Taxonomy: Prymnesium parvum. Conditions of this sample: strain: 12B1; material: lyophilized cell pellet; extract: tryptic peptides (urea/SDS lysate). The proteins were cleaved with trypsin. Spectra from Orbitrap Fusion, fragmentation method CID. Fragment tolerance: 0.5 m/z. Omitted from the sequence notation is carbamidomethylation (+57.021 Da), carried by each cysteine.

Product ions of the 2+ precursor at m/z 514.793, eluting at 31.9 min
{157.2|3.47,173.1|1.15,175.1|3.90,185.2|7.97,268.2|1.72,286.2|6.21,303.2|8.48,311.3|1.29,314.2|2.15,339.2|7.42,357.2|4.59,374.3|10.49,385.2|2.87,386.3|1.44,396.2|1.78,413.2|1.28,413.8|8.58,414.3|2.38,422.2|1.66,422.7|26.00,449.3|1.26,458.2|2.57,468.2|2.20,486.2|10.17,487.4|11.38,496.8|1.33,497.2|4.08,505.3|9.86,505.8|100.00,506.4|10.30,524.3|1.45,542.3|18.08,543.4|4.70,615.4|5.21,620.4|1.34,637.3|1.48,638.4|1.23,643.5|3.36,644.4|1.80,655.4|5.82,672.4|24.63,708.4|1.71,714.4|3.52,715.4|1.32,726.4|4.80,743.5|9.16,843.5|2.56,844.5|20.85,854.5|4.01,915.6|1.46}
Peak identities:
- precursor-H2O^2, 505.8
- y8^2, 422.7
- y6, 672.4
- y8, 844.5
- b6, 542.3
- y4, 487.4
- y3, 374.3
- y7, 743.5
- y8-H2O^2, 413.8
- y2, 303.2
- b2, 185.2
- b4-H2O, 339.2
- y5, 615.4
- b6 isotope, 543.4
- b9, 854.5
- y1, 175.1
- y9^2, 458.2
- b5, 414.3
Top hit: IATAGQLAQR
ID confidence: confident
Runners-up: none in contention
PTMs: none | Explained intensity: 73% | Bond coverage: 9 of 9 | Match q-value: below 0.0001 | Protein: Urease (AB1Y20_023302, A0AB34JCS5) | Taxon: Prymnesium parvum | Neutral mass: 1027.571 Da | Order not fixed by the main ion series: none